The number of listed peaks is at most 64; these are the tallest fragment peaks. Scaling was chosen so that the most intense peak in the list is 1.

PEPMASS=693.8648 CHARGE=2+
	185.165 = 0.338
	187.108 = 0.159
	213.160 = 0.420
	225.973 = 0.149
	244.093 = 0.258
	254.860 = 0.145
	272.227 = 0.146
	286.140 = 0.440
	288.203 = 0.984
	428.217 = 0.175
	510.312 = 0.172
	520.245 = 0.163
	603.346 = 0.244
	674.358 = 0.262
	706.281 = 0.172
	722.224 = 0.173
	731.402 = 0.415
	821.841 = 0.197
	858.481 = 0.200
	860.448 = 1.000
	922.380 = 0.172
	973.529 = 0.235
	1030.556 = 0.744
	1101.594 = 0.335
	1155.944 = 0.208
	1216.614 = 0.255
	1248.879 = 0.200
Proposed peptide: VADAGLEQSIDLR [0.99]
Mods: none | Chemical formula: C58H99N17O22 | Calculated monoisotopic mass: 1385.7151 Da | Error: -0.0 ppm | Cleavages seen: 8 of 12 | Protein match: Methyltransferase, putative (CT0383, Q8KFE4) | Protein's organism: Chlorobaculum tepidum | Observed mass: 1385.715 Da
Labelled peaks: 288.203 = y2, 603.346 = y5, 731.402 = y6, 860.448 = y7, 973.529 = y8, 1030.556 = y9, 1101.594 = y10, 1216.614 = y11, 286.140 = b3, 244.093 = int(DAG), 428.217 = int(GLEQ)

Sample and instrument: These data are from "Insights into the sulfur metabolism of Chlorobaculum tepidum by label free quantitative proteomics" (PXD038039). Source organism: Chlorobaculum tepidum TLS. Proteins were cut into peptides with trypsin. Fragmentation used: HCD.